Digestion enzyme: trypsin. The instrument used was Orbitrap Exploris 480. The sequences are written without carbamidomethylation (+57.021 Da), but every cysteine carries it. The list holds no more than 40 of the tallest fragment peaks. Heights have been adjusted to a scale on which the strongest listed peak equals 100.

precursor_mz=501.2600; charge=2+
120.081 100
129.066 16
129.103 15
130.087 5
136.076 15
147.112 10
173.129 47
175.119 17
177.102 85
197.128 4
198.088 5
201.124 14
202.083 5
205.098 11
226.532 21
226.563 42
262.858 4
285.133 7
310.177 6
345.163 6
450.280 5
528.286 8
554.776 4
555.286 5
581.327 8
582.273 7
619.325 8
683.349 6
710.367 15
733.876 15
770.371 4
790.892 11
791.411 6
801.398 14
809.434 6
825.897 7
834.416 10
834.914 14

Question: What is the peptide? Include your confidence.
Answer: TVLCAFYK (prob. 0.95)

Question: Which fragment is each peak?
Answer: 120.081 is F immonium, 173.129 is a2, 136.076 is Y immonium, 129.103 is y1-H2O, 801.398 is y6, 201.124 is b2, 147.112 is y1, 528.286 is y4, 310.177 is y2, 345.163 is internal LCA, 130.087 is y1-NH3

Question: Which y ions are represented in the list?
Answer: y1, y2, y4 and y6.

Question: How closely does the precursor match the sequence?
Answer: Theoretical m/z 501.2599; mass error +0.3 ppm.